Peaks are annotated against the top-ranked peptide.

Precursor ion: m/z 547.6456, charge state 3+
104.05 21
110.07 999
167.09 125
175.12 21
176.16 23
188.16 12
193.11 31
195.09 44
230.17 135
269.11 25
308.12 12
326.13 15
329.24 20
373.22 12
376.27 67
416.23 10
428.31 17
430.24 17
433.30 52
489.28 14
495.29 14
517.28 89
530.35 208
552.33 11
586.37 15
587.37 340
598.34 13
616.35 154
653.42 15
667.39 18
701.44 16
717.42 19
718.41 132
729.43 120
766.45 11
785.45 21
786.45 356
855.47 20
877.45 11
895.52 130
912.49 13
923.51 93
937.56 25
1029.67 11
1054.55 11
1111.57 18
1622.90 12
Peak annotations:
| m/z | ion |
|---|---|
| 376.27 | y1 +K(+229.16) |
| 433.30 | y2 +G |
| 530.35 | y3 +P |
| 587.37 | y4 +G |
| 718.41 | y5 +M |
| 855.47 | y6 +H |
| 912.49 | y7 +G |
| 416.23 | b2 +(+229.16)-EG |
| 517.28 | b3 +T |
| 616.35 | b4 +V |
| 729.43 | b5 +L |
| 786.45 | b6 +G |
| 923.51 | b7 +H |
| 1054.55 | b8 +M |
| 1111.57 | b9 +G |
| 598.34 | b4-H2O |
| 489.28 | a3 |
| 701.44 | a5 |
| 895.52 | a7 |
| 167.09 | internal-GH-CO |
| 195.09 | internal-GH |
| 269.11 | internal-HM |
| 326.13 | internal-GHM |
| 104.05 | imm(M) |
| 110.07 | imm(H) |
| 230.17 | whole tag |
Ranked matches:
1. (+229.16)-EGTVLGHMGPGK(+229.16) (confidence 99%)
Modified residues: a TMT 6/10/11-plex tag on the N-terminus and a TMT 6/10/11-plex tag on K12; Formula: C66[13C]8H123N17[15N]2O20S; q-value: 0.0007; Source protein: cGMP-dependent protein kinase (NEMVEDRAFT_v1g244400, A7SCZ7); Protein's organism: Nematostella vectensis; Residues whose order the peaks leave open: E1-G2

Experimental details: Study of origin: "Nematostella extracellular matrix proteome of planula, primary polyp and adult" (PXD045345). Species: Nematostella vectensis. Sample details: material: decellularized mesoglea (extracellular matrix). Digestion of the proteins employed trypsin. Spectrometer: Q Exactive.